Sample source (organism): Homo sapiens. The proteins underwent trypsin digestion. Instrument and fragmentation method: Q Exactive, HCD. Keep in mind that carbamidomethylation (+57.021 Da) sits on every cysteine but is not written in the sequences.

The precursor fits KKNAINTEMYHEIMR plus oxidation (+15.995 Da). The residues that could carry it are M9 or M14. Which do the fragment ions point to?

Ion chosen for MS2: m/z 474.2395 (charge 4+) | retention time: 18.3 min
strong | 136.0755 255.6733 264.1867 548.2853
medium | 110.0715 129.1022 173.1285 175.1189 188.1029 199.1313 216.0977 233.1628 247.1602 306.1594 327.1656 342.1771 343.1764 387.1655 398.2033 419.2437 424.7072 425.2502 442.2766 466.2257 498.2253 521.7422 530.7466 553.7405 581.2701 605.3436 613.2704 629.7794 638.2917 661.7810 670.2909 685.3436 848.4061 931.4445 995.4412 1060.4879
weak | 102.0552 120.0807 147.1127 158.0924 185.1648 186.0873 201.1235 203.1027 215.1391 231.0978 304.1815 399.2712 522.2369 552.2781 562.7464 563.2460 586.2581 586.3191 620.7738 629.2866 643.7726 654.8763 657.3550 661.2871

The assignment to M9 agrees with y4 at 548.2853, y5 at 685.3436 and y6 at 848.4061, while the assignment to M14 does not. Position of the modification: M9. Written out: KKNAINTEM[Oxidation]YHEIMR.

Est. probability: 0.99
Fragment assignments:
102.0552: immonium E
110.0715: immonium H
129.1022: b2^2
136.0755: immonium Y
158.0924: y1-NH3
175.1189: y1
186.0873: NA internal
188.1029: NT-CO internal
203.1027: TE-CO internal
216.0977: NT internal
231.0978: TE internal
306.1594: y2
343.1764: y5^2
419.2437: y3
424.7072: y6^2
425.2502: b4-NH3
442.2766: b4
466.2257: y7-CH4SO^2
498.2253: y7^2
530.7466: y8-CH4SO^2
548.2853: y4
553.7405: y8-H2O^2
562.7464: y8^2
563.2460: y8^2 iso1
581.2701: y9-CH4SO^2
613.2704: y9^2
638.2917: y10-CH4SO^2
661.2871: y10-H2O^2
661.7810: y10-NH3^2
670.2909: y10^2
685.3436: y5
848.4061: y6
931.4445: y7-CH4SO
995.4412: y7
1060.4879: y8-CH4SO